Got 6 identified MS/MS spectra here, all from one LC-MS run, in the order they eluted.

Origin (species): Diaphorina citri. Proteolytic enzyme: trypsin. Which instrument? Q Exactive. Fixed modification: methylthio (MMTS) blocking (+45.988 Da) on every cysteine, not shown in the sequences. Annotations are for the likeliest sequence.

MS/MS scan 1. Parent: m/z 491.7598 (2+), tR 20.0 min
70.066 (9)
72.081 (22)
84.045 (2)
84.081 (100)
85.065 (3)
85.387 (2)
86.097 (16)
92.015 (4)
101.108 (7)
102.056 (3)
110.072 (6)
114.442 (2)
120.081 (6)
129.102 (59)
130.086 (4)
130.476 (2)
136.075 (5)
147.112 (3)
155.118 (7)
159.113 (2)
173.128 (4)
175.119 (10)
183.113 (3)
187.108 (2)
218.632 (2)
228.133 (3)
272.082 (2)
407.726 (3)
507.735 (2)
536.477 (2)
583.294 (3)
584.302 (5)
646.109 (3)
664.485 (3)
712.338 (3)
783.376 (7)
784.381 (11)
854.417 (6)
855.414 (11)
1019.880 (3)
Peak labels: imm E-H2O 84.045, imm K-NH3 84.081, a1 101.108, imm E 102.056, imm F 120.081, y1 175.119, b2-NH3 183.113, y4 583.294, y5 712.338, y6 783.376, y7 854.417
Best candidate: KAAEFNFR 90%

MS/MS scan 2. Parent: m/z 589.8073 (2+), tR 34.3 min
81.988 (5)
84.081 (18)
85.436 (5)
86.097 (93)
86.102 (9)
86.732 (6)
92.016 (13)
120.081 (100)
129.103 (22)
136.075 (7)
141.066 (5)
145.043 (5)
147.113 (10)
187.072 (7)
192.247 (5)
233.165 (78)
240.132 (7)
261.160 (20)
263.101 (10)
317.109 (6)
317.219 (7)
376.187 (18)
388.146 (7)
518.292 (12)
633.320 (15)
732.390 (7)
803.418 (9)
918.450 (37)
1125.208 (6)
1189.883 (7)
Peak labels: imm K-NH3 84.081, imm L/I 86.097, imm F 120.081, y1-H2O 129.103, y1 147.113, internal-DA 187.072, a2 233.165, b2 261.160, internal-FD 263.101, internal-DSN 317.109, y3 317.219, b3 376.187, internal-DSNA 388.146, y5 518.292, y6 633.320, y7 732.390, y9 918.450
Best candidate: LFDAVDSNAVK 99%

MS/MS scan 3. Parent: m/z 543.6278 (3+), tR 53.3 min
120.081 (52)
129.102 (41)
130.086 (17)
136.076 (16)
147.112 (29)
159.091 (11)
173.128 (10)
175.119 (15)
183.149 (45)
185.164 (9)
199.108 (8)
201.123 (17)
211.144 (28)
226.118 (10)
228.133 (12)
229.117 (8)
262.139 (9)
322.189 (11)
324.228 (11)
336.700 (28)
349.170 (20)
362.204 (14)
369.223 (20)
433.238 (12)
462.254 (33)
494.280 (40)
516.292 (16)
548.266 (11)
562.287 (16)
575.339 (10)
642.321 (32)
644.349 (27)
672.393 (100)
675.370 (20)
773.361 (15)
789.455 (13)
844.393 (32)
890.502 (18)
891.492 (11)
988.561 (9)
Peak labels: y1-H2O 129.102, y1-NH3 130.086, y1 147.112, internal-LS-CO 173.128, internal-IP-CO 183.149, internal-LS 201.123, internal-IP 211.144, b2-NH3 226.118, internal-GGL 228.133, y2 262.139, internal-IPI 324.228, y6^2+ 336.700, y3 349.170, y4 462.254, y9^2+ 494.280, y5 575.339, b7 642.321, y6 672.393, b14-H2O^2+ 675.370, b8 773.361, b9 844.393
Best candidate: NKGGLGDMAIPILSDK 99%

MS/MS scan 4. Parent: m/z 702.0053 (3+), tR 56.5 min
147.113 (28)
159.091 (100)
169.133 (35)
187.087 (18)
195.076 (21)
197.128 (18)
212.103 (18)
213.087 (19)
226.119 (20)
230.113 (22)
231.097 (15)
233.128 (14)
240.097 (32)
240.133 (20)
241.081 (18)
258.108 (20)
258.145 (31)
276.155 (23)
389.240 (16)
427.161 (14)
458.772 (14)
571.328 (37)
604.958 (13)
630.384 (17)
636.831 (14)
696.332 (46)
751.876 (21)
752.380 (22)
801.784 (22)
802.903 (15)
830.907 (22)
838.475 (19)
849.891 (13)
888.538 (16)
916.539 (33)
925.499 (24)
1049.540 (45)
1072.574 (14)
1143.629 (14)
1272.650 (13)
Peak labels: y1 147.113, imm W 159.091, internal-TE-H2O 213.087, a2 230.113, internal-TE 231.097, b2-H2O 240.097, b2-NH3 241.081, b2 258.108, y2-H2O 258.145, y2 276.155, y3 389.240, b3-NH3 427.161, y5 630.384, y11^2+ 636.831, precursor-NH3^3+ 696.332, y13^2+ 751.876, y13^2+ isotope 752.380, y15^2+ 830.907, y7 838.475, y8 925.499, y9 1072.574, y10 1143.629, y11 1272.650
Best candidate: QEWGTTEEAFSHALQLEK 99%

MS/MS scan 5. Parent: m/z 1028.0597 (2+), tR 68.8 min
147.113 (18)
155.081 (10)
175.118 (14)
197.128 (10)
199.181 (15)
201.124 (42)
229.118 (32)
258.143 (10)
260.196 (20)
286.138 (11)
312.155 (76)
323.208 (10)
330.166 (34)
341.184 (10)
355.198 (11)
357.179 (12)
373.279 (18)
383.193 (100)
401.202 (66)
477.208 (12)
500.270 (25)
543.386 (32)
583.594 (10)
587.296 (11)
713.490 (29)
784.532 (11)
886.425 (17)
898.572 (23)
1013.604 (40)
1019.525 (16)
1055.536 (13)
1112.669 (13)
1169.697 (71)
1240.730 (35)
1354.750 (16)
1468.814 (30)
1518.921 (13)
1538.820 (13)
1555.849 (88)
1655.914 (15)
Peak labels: y1 147.113, a2 201.124, b2 229.118, internal-AVS 258.143, y2 260.196, b3-H2O 312.155, b3 330.166, y3 373.279, b4-H2O 383.193, b4 401.202, b5 500.270, y5 543.386, y7 713.490, y8 784.532, b9 886.425, y9 898.572, y10 1013.604, y11 1112.669, y12 1169.697, y13 1240.730, y15 1468.814, y16-NH3 1538.820, y16 1555.849
Best candidate: DLTAVSNNAGVDNAGLGLLLK 99%

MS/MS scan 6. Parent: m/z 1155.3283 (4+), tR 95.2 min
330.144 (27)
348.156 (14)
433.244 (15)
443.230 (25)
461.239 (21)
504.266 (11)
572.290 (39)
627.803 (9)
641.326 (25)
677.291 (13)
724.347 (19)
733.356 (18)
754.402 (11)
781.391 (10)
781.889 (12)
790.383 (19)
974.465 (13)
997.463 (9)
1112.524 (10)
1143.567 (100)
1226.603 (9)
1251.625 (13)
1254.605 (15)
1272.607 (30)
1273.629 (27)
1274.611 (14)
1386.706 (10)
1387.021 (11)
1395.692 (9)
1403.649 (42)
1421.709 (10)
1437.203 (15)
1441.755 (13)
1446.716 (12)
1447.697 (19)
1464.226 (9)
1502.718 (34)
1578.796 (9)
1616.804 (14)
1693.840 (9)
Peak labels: b3-H2O 330.144, b3 348.156, a4 433.244, b4-H2O 443.230, b4 461.239, y4 504.266, y9^2+ 572.290, y10-H2O^2+ 627.803, y5 641.326, internal-PWTEY 677.291, y6 754.402, b8 974.465, y9 1143.567, y10-H2O 1254.605, y10 1272.607, y35^3+ 1386.706, y11 1403.649, b25-NH3^2+ 1437.203, b12-H2O 1447.697, y25^2+ 1464.226, y12 1502.718, b13 1578.796
Best candidate: YPSIPWTEYINTILSPNAQLKDDETIIVMEPEYIHDLEK 90%